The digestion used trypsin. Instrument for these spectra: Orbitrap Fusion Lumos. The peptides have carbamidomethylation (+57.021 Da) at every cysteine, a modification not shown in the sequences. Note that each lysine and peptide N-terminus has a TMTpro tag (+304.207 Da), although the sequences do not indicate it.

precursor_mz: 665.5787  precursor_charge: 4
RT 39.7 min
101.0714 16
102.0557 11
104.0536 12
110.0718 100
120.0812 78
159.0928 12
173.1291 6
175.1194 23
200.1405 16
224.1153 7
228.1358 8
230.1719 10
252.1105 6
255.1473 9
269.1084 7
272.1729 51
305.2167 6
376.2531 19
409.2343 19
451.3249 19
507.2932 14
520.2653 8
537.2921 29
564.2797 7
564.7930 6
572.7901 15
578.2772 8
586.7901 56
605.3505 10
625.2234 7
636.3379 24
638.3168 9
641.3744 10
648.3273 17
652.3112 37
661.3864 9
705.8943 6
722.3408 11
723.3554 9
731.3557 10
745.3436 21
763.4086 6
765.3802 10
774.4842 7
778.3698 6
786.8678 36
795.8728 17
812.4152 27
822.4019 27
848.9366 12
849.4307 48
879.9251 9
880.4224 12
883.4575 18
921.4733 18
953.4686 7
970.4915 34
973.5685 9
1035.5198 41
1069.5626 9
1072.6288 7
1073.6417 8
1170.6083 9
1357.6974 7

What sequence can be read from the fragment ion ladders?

The neutral mass is 2658.286 Da for the 4+ precursor at m/z 665.5787.

y ions in order from the C-terminus, measured from water plus a proton (19.018):
y1 175.1194: +156.1016 = R
y2 272.1729: +97.0535 = P
y3 409.2343: +137.0614 = H
y4 537.2921: +128.0578 = Q
y6 812.4152: +275.1231 = a gap that could be F + Q
y7 883.4575: +71.0423 = A
y8 970.4915: +87.0340 = S
y9 1069.5626: +99.0711 = V
y10 1170.6083: +101.0457 = T
Gap between the last y ion and the whole peptide (MH+): 1488.68 = a gap (residues unknown)

b series | from N-terminus | start H+ (1.007):
b1 376.2531: +375.2458 = A with the terminal +304.21
b2 507.2932: +131.0401 = M
b3 636.3379: +129.0447 = E
b4 765.3802: +129.0423 = E
b5 822.4019: +57.0217 = G
b6 921.4733: +99.0714 = V
b7 1035.5198: +114.0465 = N

Between the cleavages of b 1035.5198 and y 1170.6083, by the precursor mass: 454.17 = a gap (residues unknown)

Combined: AMEEGVN{454.17}TVSA{275.1231}QHPR. These steps give only the mass of each gap.

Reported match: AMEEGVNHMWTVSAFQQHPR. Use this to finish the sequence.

454.17 = HMW (calculated 454.179)
275.1231 = FQ (calculated 275.127)
Peptide mass: 2658.276 Da (calculated).

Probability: 99%
What each peak is: y1 = 175.1194; y2 = 272.1729; y3 = 409.2343; y4 = 537.2921; y6 = 812.4152; y7 = 883.4575; y8 = 970.4915; y9 = 1069.5626; y10 = 1170.6083; b1 = 376.2531; b2 = 507.2932; b3 = 636.3379; b4 = 765.3802; b5 = 822.4019; b6 = 921.4733; b7 = 1035.5198; b8^2 = 586.7901; b9^2 = 652.3112; b10^2 = 745.3436; b11^2 = 795.8728; y2-NH3 = 255.1473; y4-NH3 = 520.2653; y5-NH3 = 648.3273; y8-NH3 = 953.4686; b8-NH3^2 = 578.2772; b11-H2O^2 = 786.8678; b13-H2O^2 = 879.9251; b13-NH3^2 = 880.4224; internal NH-CO = 224.1153; internal NH = 252.1105; internal HM = 269.1084; imm(Q) = 101.0714; imm(E) = 102.0557; imm(M) = 104.0536; imm(H) = 110.0718; imm(F) = 120.0812; imm(W) = 159.0928; whole tag = 305.2167